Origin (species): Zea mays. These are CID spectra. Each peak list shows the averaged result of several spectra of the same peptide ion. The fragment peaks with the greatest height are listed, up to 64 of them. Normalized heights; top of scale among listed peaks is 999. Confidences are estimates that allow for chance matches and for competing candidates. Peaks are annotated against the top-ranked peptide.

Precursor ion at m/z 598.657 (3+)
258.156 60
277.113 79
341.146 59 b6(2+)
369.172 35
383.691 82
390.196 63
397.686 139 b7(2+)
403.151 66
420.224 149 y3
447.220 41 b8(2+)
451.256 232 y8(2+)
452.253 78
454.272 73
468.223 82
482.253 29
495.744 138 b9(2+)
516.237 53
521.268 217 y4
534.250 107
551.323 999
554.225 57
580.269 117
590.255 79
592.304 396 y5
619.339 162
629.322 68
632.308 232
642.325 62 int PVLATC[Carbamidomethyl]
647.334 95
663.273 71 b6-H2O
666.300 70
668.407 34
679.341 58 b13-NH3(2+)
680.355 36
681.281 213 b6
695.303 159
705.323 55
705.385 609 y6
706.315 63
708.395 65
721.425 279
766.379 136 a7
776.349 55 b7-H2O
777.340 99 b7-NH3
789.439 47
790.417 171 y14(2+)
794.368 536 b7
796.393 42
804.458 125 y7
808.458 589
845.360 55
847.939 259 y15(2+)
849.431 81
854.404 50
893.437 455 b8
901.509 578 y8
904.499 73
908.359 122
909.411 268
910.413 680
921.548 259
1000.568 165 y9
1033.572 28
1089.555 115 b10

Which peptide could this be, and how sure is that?
VN[Deamidated]NQSHLVPVLATC[Carbamidomethyl]IK, 95%

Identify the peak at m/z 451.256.
m/z 451.256 is assigned as y8(2+), that is, the last 8 residues (PVLATCIK), charge 2+.